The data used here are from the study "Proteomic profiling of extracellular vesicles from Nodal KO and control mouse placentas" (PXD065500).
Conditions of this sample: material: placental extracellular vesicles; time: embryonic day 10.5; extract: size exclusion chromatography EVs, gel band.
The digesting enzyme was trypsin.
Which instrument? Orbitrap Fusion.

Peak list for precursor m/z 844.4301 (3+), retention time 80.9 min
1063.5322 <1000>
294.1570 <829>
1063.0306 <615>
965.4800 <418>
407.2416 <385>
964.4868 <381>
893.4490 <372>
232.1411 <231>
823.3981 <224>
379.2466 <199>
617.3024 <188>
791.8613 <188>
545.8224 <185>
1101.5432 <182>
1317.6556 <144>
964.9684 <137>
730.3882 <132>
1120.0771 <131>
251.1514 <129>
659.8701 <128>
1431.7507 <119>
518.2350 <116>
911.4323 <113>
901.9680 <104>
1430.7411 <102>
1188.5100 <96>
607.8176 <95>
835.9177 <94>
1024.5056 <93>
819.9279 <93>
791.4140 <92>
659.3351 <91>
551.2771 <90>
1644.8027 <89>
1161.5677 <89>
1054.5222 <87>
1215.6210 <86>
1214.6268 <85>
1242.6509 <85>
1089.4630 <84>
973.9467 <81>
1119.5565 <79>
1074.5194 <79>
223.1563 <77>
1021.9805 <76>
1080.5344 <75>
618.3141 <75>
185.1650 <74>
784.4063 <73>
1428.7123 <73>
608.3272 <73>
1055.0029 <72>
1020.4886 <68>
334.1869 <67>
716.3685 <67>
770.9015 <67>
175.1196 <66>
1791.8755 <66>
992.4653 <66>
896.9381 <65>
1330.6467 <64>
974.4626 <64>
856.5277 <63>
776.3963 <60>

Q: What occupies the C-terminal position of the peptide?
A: R, that is, arginine.

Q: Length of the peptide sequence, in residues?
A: Peptide length = 23 residues.

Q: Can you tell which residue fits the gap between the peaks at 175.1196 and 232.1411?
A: A gap of 57.0215 fits glycine (G), residue mass 57.0215.

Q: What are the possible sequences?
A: VGHIPVHFTDVDLHAYIVGNDGR, 0.99

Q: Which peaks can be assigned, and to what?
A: 175.12 = y1 | 232.14 = y2 | 518.24 = y5 | 617.30 = y6 | 730.39 = y7 | 893.45 = y8 | 964.49 = y9 | 1101.54 = y10 | 551.28 = y10++ | 1214.63 = y11 | 607.82 = y11++ | 1644.80 = y15 | 1791.88 = y16 | 964.97 = y17++ | 1063.03 = y19++ | 294.16 = b3 | 407.24 = b4 | 1317.66 = b12 | 659.34 = b12++ | 1430.74 = b13 | 784.41 = b14++ | 819.93 = b15++ | 1054.52 = y19-NH3++ | 379.25 = a4 | 223.16 = int(HI-CO) | 251.15 = int(HI) | 334.19 = int(PVH) | 608.33 = y11++ isotope | 618.31 = y6 isotope | 965.48 = y9 isotope | 1063.53 = y19++ isotope | 1215.62 = y11 isotope | 1431.75 = b13 isotope

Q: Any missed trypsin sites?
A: No missed cleavages.